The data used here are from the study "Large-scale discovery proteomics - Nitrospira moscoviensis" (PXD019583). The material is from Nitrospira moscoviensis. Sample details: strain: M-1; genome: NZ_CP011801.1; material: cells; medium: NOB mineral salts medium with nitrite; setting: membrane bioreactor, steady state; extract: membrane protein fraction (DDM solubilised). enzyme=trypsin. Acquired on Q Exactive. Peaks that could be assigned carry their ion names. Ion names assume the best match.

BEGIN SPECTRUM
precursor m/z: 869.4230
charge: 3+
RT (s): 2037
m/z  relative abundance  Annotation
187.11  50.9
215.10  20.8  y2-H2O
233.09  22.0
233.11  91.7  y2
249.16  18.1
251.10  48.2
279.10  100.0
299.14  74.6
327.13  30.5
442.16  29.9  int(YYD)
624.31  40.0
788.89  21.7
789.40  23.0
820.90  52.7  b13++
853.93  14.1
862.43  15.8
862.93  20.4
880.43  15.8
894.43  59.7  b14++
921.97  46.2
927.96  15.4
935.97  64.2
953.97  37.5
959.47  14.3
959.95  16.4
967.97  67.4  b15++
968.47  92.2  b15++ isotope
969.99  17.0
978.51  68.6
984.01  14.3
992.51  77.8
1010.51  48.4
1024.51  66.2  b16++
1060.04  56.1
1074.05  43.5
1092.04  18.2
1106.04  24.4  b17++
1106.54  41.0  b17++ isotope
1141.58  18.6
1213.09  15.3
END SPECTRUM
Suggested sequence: EVDTM(ox)RLRPHPYEFFLYYDV (confidence 90%)
Modified residues: oxidation on M5
Elemental formula: C122H172N28O34S
Calculated mass: 2605.2311 Da
Precursor error: +6.1 ppm
Backbone bonds with an ion: 6 of 19
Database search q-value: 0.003
Source protein: Glutamine synthetase (glnA, A0A0K2G9R8)
Protein positions: 450-469
Species: Nitrospira moscoviensis
Observed mass: 2605.247 Da
Order not fixed by the main ion series: E1-E13, D19-V20